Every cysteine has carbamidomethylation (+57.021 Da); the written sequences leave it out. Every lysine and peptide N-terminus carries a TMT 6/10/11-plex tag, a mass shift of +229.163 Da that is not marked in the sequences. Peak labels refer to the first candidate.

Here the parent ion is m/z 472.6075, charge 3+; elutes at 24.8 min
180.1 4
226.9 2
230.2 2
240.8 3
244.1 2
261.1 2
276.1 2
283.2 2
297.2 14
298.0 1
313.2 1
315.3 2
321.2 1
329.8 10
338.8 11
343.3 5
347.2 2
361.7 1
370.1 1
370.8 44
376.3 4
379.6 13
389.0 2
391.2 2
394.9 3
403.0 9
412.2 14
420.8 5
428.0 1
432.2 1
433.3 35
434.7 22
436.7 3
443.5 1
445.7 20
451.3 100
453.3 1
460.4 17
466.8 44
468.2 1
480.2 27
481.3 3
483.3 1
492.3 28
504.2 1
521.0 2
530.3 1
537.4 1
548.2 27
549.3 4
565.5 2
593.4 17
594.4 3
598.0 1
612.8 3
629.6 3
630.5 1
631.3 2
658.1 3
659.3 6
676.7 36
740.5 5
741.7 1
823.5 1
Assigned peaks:
376.3 → y1+
433.3 → y2+
548.2 → y3+
338.8 → y4++
412.2 → y5++
343.3 → b1+
480.2 → b2+
240.8 → b2++
593.4 → b3+
297.2 → b3++
740.5 → b4+
370.8 → b4++
434.7 → b5++
492.3 → b6++
659.3 → y4-NH3+
460.4 → y6-NH3++
466.8 → precursor-H2O+++
481.3 → b2+ 13C
549.3 → y3+ 13C
594.4 → b3+ 13C
741.7 → b4+ 13C
Leading candidate: IHLM(ox)QN(deam)GK 0.99
Mods: oxidation on M4 and deamidation on N6
Monoisotopic mass: 1414.8008 Da
Cleavages seen: 7 of 7
Observed mass: 1414.801 Da

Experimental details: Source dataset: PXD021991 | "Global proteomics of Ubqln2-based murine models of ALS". Organisms in this study: Homo sapiens and Mus musculus. The peptides come from proteins digested with trypsin. Fragmentation by CID. Fragments were measured at unit resolution, so match them within 0.5 m/z.